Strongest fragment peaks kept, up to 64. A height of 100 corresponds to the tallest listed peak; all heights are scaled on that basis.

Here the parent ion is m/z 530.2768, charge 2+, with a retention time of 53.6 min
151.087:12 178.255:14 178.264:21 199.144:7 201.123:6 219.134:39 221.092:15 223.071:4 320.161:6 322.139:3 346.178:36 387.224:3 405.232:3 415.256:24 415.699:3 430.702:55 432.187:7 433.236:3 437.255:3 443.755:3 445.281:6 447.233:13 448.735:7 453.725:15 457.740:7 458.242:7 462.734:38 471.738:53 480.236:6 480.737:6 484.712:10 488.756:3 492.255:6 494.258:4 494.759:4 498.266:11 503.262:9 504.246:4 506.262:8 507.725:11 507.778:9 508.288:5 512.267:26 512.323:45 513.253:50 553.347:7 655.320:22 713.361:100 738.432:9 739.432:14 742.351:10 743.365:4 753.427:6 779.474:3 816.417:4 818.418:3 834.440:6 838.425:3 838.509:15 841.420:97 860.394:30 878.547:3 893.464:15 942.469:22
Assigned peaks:
b7	841.420
b8++	471.738
y2	219.134
b8-H2O++	462.734
b8	942.469
b5	655.320
b6	742.351
y2-H2O	201.123
b4	492.255
y7	816.417
y4	405.232
y4-H2O	387.224
Leading candidate: SRFTYSVTV 0.99
Matched intensity: 30%
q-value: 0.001
From protein: Collagen alpha-1(I) chain (COL1A1, P02452)
Precursor neutral mass: 1058.539 Da
Order taken from the database: S1-R2, F3-T4

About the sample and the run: The sample was obtained from Homo sapiens. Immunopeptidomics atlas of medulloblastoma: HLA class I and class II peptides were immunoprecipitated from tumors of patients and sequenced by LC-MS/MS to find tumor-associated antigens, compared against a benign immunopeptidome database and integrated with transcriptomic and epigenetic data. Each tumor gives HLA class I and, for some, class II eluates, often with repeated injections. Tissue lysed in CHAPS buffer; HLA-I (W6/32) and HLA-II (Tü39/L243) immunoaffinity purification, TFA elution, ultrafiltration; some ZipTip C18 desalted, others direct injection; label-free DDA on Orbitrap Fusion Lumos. The sample: material: brain tumor tissue; clinical group: medulloblastoma; extract: HLA class I immunoprecipitation (W6/32). Measurement was carried out with no protease digestion. Fragment spectra were generated by CID and measured on Orbitrap Fusion Lumos.